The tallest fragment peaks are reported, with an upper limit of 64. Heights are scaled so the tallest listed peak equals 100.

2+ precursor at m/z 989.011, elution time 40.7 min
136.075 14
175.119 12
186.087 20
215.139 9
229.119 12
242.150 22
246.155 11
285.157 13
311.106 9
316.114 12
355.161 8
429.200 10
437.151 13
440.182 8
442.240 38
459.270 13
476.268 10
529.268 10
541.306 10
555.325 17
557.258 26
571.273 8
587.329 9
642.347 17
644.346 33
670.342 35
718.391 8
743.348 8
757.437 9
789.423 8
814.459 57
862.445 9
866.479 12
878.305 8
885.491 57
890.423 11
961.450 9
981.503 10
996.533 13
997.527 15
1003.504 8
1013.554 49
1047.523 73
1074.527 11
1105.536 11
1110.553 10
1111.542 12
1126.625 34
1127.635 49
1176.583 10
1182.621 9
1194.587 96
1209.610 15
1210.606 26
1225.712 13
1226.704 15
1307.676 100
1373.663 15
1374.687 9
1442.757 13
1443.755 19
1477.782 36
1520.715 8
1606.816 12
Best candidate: AAVEEGIIFGGGSAYIHASK
Confidence: 99%
Mods: none
Formula: C89H137N23O28
Matched intensity: 42%
Bond coverage: 11 of 19
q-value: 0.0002
Protein: Chaperonin GroEL (groL, B0MGN8)
Protein positions: 403-422
Organism: Anaerostipes caccae
Assigned peaks: {"136.08": "immonium Y", "242.15": "b3+", "316.11": "int. EEG", "429.20": "int. AVEE", "442.24": "y4+", "555.33": "y5+", "557.26": "b6+", "642.35": "a7+", "670.34": "b7+", "718.39": "y6+", "789.42": "y7+", "1047.52": "y11+", "1176.58": "y12-H2O+", "1194.59": "y12+", "1307.68": "y13+", "1477.78": "y15+", "1606.82": "y16+"}

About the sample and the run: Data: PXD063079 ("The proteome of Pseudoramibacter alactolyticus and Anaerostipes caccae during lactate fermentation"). Species in the dataset: Anaerostipes caccae and Pseudoramibacter alactolyticus. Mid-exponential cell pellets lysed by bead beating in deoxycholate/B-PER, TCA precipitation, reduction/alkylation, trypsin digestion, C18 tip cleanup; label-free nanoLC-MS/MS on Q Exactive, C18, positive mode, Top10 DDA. Sample conditions: material: cells; time: mid-exponential phase. Enzyme used for proteolysis: trypsin. The mass spectrometer used was Q Exactive, with HCD as the fragmentation method.